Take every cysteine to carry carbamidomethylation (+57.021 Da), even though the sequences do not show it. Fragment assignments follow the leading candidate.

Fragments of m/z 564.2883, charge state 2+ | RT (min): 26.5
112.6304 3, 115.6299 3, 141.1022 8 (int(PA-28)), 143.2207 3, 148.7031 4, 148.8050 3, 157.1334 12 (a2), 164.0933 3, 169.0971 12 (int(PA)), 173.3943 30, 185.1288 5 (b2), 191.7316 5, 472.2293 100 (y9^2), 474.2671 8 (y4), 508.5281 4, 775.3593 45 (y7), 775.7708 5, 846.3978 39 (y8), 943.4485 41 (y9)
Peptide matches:
- AIPAGEDLGER, fairly confident, 90%
Modified residues: none; Elemental formula: C47H78N14O18; Theoretical neutral mass: 1126.5619 Da; Precursor mass error: +0.2 ppm; Backbone bonds with an ion: 4 of 10; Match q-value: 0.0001; From protein: N-(5'-phosphoribosyl)anthranilate isomerase (trpF, A0A0D8FRP2); Organism: Ferrimicrobium acidiphilum; Neutral mass: 1126.562 Da

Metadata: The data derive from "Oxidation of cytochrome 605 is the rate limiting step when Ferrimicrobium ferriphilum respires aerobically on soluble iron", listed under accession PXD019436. In terms of species, the sample is from Ferrimicrobium acidiphilum DSM 19497. Experimental condition: run type: fraction series; strain: DSM 19497; material: cells; fraction: basic reverse phase fraction 02. Peptides were produced with trypsin as the protease. MS2 spectra: HCD, acquired on Orbitrap Fusion.